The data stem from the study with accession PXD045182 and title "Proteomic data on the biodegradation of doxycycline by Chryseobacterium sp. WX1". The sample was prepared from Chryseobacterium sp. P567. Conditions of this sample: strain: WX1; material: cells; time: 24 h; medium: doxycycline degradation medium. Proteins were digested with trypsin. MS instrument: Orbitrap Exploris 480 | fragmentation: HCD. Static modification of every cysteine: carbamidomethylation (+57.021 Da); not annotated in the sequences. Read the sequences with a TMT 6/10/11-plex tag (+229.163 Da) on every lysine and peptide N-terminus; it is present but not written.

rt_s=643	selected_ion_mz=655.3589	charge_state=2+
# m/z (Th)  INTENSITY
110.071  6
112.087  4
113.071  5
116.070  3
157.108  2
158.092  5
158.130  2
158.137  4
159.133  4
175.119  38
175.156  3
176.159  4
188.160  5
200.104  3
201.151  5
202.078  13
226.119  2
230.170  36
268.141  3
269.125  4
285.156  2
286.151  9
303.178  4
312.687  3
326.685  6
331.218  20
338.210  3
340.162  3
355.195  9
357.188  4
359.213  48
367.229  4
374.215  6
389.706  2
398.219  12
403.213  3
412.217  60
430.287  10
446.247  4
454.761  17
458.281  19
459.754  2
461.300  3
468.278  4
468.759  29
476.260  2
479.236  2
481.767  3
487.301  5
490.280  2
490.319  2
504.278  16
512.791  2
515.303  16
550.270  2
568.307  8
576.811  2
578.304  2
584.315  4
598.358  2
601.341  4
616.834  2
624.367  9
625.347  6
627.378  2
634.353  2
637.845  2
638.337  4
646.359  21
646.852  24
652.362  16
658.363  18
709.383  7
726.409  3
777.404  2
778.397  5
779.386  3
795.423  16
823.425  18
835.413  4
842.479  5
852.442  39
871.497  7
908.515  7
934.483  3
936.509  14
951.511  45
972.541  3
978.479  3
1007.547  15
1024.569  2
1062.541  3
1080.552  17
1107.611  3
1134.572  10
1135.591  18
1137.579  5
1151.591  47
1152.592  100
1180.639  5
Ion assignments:
110.07 H immonium
112.09 R-NH3 immonium
157.11 y1-H2O
158.09 y1-NH3
175.12 y1
200.10 int. AQ
230.17 intact tag
285.16 int. GNL
286.15 y2-NH3
303.18 y2
331.22 a1
355.20 b5 2+
357.19 y3-NH3
359.21 b1
374.22 y3
389.71 y7-NH3 2+
398.22 y7 2+
403.21 b6-H2O 2+
412.22 b6 2+
430.29 a2
458.28 b2
459.75 b7-H2O 2+
468.76 b7 2+
476.26 y9 2+
487.30 y4
504.28 b8 2+
515.30 b3
568.31 b9 2+
584.32 y5-NH3
601.34 y5
624.37 a4
634.35 b4-H2O
646.36 parent-H2O 2+
646.85 parent-NH3 2+
652.36 b4
658.36 y6
709.38 b5
778.40 y7-NH3
795.42 y7
823.43 b6
835.41 y8-NH3
852.44 y8
908.52 a7
934.48 y9-NH3
936.51 b7
951.51 y9
1007.55 b8
Assignment: EVGHGNLAQR [99%]
Formula: C52[13C]4H93N18[15N]O17